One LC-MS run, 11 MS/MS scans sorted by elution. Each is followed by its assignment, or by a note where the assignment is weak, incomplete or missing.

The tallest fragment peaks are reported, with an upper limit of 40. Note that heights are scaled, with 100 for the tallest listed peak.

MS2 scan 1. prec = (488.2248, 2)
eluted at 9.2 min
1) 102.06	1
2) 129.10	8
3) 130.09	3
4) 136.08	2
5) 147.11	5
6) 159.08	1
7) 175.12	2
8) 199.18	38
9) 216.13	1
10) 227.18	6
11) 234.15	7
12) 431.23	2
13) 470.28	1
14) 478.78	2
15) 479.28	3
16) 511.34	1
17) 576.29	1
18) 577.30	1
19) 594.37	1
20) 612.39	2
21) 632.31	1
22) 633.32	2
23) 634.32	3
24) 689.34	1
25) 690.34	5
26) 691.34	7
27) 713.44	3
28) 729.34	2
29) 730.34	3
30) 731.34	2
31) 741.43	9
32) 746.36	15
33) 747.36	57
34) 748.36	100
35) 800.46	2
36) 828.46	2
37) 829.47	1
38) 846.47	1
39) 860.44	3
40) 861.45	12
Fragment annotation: 129.10 (y1-H2O) | 130.09 (y1-NH3) | 147.11 (y1) | 159.08 (a2) | 431.23 (y4-NH3)
Proposed peptide: DAM[Oxidation]GHGMLK [40%]; else DAMGHGM[Oxidation]LK [15%]
The site of the modification is ambiguous.

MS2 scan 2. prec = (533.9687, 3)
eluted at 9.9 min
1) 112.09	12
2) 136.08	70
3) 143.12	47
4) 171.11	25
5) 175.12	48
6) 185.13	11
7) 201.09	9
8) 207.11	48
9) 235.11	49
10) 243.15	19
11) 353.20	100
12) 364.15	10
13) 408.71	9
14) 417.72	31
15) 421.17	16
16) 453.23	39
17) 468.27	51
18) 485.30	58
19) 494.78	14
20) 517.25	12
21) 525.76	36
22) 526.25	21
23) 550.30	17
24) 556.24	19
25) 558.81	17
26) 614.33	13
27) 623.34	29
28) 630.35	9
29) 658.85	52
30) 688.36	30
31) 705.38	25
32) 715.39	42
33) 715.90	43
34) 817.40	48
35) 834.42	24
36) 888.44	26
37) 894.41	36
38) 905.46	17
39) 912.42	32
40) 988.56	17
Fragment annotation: 112.09 (Imm-R-NH3) | 143.12 (a2) | 171.11 (b2) | 494.78 (y9++) | 550.30 (y10-NH3++) | 558.81 (y10++) | 614.33 (y11-H2O++) | 623.34 (y11++) | 658.85 (y12++) | 715.39 (y13++) | 715.90 (y13++ iso1) | 988.56 (y9)
Proposed peptide: AVIAEQGSGLNEKRK [90%]
PTMs: none
Precursor mass error: +6.4 ppm
Explained intensity: 27%
Looks chimeric with: YAEGYPGRR/2 at m/z 534.77, with 175.12 (y1) | 235.11 (b2) | 364.15 (b3) | 421.17 (b4) | 485.30 (y4) | 705.38 (y6) | 834.42 (y7) | 894.41 (b8) | 905.46 (y8)

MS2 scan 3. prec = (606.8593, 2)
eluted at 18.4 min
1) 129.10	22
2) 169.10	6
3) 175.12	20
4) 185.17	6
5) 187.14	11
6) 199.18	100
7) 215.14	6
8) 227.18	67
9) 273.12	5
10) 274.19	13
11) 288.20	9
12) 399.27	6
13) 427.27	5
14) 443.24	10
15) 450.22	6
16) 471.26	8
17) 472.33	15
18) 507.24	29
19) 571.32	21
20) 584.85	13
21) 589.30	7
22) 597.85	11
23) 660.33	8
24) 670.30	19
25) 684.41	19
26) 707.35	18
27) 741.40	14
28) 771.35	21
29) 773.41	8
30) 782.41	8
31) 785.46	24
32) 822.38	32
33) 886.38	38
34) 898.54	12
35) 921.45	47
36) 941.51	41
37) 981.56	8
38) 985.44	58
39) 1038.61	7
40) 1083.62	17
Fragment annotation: 175.12 (y1) | 187.14 (a2) | 215.14 (b2) | 472.33 (y4) | 597.85 (prec-H2O++) | 684.41 (y6) | 741.40 (b7) | 981.56 (y9-NH3) | 1038.61 (b10)
Proposed peptide: TLASRPDLLAR [90%]
PTMs: none
Precursor mass error: +4.5 ppm
Explained intensity: 14%
Looks chimeric with: IIVDTYGGM[Oxidation]AR/2 at m/z 606.31, with 227.18 (b2) | 450.22 (y4) | 507.24 (y5) | 670.30 (y6) | 771.35 (y7) | 886.38 (y8) | 985.44 (y9)

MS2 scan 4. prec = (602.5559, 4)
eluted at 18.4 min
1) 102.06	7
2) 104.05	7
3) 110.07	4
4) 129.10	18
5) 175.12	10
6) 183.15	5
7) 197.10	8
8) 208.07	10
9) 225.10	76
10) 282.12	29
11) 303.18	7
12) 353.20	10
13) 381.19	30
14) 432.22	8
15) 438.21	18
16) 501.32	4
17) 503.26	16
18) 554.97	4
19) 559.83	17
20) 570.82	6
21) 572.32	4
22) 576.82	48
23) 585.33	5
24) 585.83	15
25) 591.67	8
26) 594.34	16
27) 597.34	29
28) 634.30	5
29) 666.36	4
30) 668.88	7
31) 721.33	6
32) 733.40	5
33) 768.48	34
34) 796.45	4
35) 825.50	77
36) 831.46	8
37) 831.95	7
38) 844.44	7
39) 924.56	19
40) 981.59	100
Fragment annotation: 102.06 (Imm-E) | 104.05 (Imm-M) | 110.07 (Imm-H) | 175.12 (y1) | 303.18 (y3) | 432.22 (y4) | 503.26 (y5) | 634.30 (y6) | 721.33 (y7)
Proposed peptide: KYPHKPIM[Oxidation]GVYLGGESMAEGAR [90%]
PTMs: oxidation on M8
Precursor mass error: +5.0 ppm
Explained intensity: 10%
Looks chimeric with: SHGVGPGILAAAR/2 at m/z 603.34, with 225.10 (b2) | 282.12 (b3) | 381.19 (b4) | 438.21 (b5) | 501.32 (y5) | 768.48 (y8) | 825.50 (y9) | 924.56 (y10) | 981.59 (y11)

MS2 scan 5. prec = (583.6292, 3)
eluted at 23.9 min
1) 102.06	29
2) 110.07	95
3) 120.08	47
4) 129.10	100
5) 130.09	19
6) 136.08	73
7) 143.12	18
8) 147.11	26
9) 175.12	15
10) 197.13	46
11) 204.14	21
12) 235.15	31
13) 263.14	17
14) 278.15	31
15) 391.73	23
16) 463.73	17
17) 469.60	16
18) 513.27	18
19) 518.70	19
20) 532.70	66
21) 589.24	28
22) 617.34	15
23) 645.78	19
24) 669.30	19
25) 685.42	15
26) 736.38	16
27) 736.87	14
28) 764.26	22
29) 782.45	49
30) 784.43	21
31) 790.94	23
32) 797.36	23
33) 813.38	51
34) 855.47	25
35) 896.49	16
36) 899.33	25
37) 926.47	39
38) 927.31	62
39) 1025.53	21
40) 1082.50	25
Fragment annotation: 102.06 (Imm-E) | 120.08 (Imm-F) | 129.10 (y1-H2O) | 130.09 (y1-NH3) | 136.08 (Imm-Y) | 147.11 (y1) | 278.15 (y2) | 463.73 (b7-NH3++) | 736.38 (b12++) | 926.47 (b7-NH3) | 1082.50 (y9)
Proposed peptide: KYVYLFEEGRADMK [60%]

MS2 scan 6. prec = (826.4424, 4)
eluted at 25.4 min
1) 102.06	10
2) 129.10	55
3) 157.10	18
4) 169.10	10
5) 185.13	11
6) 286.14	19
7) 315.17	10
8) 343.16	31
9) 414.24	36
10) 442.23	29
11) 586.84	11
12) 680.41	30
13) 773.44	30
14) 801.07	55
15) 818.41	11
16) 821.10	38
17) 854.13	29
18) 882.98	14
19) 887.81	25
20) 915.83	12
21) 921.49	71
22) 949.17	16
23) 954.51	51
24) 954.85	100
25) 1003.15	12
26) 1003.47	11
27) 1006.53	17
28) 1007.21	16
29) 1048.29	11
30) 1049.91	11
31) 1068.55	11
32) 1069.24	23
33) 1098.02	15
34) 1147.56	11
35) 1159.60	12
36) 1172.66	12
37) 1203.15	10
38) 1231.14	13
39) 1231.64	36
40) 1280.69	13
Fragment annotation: 102.06 (Imm-E) | 129.10 (a2) | 157.10 (b2) | 286.14 (b3) | 315.17 (a4) | 343.16 (b4) | 414.24 (a5) | 442.23 (b5) | 586.84 (y11++) | 821.10 (y23+++) | 854.13 (y24+++) | 882.98 (y16++) | 887.81 (y25+++) | 921.49 (y26+++) | 954.51 (y27+++) | 954.85 (y27+++ iso1) | 1172.66 (y11) | 1231.14 (y23++) | 1231.64 (y23++ iso1) | 1280.69 (y24++)
Proposed peptide: VGEGVVTTVGSAESHKHVLENPDSISRTVLGK [90%]
PTMs: none
Precursor mass error: +4.2 ppm
Explained intensity: 65%

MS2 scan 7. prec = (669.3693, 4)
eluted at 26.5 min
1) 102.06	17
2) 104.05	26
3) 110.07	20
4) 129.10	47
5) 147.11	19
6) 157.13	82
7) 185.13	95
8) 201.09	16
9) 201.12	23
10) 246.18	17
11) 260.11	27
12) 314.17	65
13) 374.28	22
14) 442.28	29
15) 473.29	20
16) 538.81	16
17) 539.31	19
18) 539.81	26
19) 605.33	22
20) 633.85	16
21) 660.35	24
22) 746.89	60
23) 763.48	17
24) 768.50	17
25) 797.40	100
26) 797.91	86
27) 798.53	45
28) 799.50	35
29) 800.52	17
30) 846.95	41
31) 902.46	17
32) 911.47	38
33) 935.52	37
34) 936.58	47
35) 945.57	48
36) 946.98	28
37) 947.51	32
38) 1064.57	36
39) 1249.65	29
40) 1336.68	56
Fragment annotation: 102.06 (Imm-E) | 110.07 (Imm-H) | 129.10 (y1-H2O) | 147.11 (y1)
Proposed peptide: HASTHAAGVVITREPLTHYLPLYK [60%]

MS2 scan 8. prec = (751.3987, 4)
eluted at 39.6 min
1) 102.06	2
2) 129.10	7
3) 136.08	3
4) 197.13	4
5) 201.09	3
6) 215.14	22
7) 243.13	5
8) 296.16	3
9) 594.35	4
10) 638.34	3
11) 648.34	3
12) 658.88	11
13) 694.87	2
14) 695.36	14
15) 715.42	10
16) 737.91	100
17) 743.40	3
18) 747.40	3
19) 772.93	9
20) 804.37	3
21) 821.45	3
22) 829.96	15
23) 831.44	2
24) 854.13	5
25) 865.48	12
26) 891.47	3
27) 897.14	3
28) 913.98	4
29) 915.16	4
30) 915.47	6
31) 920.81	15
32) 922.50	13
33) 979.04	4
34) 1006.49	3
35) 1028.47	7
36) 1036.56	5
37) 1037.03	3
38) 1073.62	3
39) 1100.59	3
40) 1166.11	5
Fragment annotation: 102.06 (a1) | 201.09 (int(AE)) | 215.14 (a2) | 243.13 (b2) | 296.16 (b3-H2O) | 594.35 (y11++) | 658.88 (y12++) | 715.42 (y13++) | 772.93 (y14++) | 821.45 (y15-NH3++) | 829.96 (y15++) | 854.13 (y23+++) | 865.48 (y16++) | 897.14 (y24+++) | 913.98 (y17-NH3++) | 920.81 (y25+++) | 922.50 (y17++) | 979.04 (y18++) | 1028.47 (b9-H2O) | 1036.56 (y19++) | 1100.59 (y20++) | 1166.11 (y21++)
Proposed peptide: EIAETKMQDLNANDIEAAIRMIKGTAR [90%]
PTMs: none
Precursor mass error: +11.0 ppm
Explained intensity: 49%

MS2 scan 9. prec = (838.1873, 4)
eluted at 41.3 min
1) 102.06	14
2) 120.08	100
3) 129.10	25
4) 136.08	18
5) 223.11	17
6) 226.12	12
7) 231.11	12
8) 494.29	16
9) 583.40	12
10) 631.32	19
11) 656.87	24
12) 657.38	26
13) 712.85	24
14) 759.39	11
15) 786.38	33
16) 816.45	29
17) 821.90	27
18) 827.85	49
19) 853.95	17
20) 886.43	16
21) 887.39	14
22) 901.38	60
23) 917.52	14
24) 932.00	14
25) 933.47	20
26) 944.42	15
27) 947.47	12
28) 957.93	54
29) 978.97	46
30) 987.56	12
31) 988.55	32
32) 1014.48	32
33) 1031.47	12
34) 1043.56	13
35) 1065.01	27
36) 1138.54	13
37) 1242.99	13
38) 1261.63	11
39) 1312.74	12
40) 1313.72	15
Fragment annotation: 102.06 (a1) | 120.08 (Imm-F) | 136.08 (Imm-Y) | 656.87 (y11++) | 657.38 (y11++ iso1) | 917.52 (y7) | 988.55 (y8) | 1312.74 (y11)
Proposed peptide: EAAPYM[Oxidation]QKEEDVISVALFPQVAPQFLKER [30%]; else EAAPYM[Oxidation]QKEEDVLSVALFPQVAPQFLKER [30%]
The sequence fits with Ile and with Leu.

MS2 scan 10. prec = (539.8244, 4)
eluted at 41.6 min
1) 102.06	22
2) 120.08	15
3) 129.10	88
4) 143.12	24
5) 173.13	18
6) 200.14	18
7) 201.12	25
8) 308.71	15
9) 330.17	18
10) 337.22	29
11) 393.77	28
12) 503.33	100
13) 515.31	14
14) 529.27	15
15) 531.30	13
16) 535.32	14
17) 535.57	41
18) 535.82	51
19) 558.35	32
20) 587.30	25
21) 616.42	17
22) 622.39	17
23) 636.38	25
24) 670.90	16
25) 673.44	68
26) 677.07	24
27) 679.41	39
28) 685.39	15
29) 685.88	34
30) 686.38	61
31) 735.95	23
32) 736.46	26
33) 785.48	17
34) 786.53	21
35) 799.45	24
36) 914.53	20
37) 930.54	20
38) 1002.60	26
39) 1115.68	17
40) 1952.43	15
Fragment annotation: 102.06 (Imm-E) | 129.10 (y1-H2O) | 173.13 (int(SL-CO)) | 200.14 (y3-NH3++) | 201.12 (int(SL)) | 308.71 (y5++) | 330.17 (int(SLE)) | 337.22 (y6++) | 393.77 (y7++) | 503.33 (y4) | 535.32 (prec-H2O++++) | 535.57 (prec-NH3++++) | 535.82 (prec-NH3++++ iso1) | 558.35 (y10++) | 587.30 (b5) | 616.42 (y5) | 622.39 (y11++) | 670.90 (y12-NH3++) | 673.44 (y6) | 679.41 (y12++) | 685.88 (b12++) | 686.38 (b6) | 735.95 (y13++) | 785.48 (y14++) | 799.45 (b7) | 914.53 (y16++) | 1002.60 (y9) | 1115.68 (y10)
Proposed peptide: KSLEEVINKLSELGLSLRK [99%]
PTMs: none
Precursor mass error: +5.0 ppm
Explained intensity: 80%

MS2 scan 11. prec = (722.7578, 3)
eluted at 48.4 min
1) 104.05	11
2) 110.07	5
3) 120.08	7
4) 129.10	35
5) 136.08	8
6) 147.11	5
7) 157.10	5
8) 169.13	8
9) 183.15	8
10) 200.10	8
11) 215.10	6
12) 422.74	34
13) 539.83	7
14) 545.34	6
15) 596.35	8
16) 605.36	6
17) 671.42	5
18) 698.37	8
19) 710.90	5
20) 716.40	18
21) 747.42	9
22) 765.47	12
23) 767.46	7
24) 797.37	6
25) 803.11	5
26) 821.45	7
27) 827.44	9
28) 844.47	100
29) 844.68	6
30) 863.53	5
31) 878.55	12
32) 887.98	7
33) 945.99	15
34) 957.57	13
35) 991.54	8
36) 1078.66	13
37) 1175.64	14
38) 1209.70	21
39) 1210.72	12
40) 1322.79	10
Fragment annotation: 104.05 (Imm-M) | 129.10 (y1-H2O) | 147.11 (y1) | 422.74 (y8++) | 539.83 (b10++) | 596.35 (b11-H2O++) | 605.36 (b11++) | 747.42 (y7) | 765.47 (b7) | 827.44 (y8-NH3) | 844.47 (y8) | 878.55 (b8) | 957.57 (y9) | 1078.66 (b10) | 1175.64 (y11) | 1209.70 (b11) | 1322.79 (b12)
Proposed peptide: KLGPIQQIISMIPGLGNMKK [90%]
PTMs: none
Precursor mass error: +4.0 ppm
Explained intensity: 64%

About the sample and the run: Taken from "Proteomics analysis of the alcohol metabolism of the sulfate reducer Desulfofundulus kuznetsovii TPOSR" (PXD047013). Material from Desulfofundulus sp. TPOSR was analysed. The sample: strain: TPOSR (DSM 110707); genome: GCF_011393055.1; material: cells; treatment: lactate (20 mM) as electron donor; time: mid-exponential phase. Digestion enzyme: trypsin. MS/MS on Orbitrap Exploris 480, fragmentation by HCD.